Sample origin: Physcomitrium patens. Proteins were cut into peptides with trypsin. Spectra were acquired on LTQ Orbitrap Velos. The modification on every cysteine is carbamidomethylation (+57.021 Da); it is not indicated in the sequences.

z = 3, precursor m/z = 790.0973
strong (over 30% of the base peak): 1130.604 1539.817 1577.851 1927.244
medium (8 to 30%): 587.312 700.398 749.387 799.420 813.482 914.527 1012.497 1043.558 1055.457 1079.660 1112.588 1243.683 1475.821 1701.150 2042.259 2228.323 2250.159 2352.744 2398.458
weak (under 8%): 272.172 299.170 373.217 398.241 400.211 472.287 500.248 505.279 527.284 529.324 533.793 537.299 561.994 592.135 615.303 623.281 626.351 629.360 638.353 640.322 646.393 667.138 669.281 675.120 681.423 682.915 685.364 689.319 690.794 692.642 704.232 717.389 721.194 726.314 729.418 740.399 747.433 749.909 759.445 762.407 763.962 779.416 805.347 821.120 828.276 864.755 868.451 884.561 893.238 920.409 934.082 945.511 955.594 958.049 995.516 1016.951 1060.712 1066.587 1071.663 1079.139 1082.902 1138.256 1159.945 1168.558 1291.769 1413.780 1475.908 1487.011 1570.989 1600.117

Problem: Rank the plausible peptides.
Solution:
  NALVEVNQSGLISETLIDVTPR - high

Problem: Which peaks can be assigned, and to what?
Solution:
- 272.172: y2
- 299.170: b3
- 373.217: y3
- 398.241: b4
- 472.287: y4
- 527.284: b5
- 587.312: y5
- 626.351: b6
- 700.398: y6
- 740.399: b7
- 813.482: y7
- 868.451: b8
- 914.527: y8
- 1012.497: b10
- 1043.558: y9
- 1112.588: y10-H2O
- 1130.604: y10
- 1243.683: y11
- 1413.780: y13

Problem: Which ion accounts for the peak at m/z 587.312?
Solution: The ion at m/z 587.312 is y5, corresponding to the last 5 residues (DVTPR), charge 1+.

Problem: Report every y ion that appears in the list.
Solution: y2, y3, y4, y5, y6, y7, y8, y9, y10, y11 and y13.

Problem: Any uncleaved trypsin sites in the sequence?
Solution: No missed sites.

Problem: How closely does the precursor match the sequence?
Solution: The calculated value is m/z 790.0955, and the resulting error is +2.3 ppm.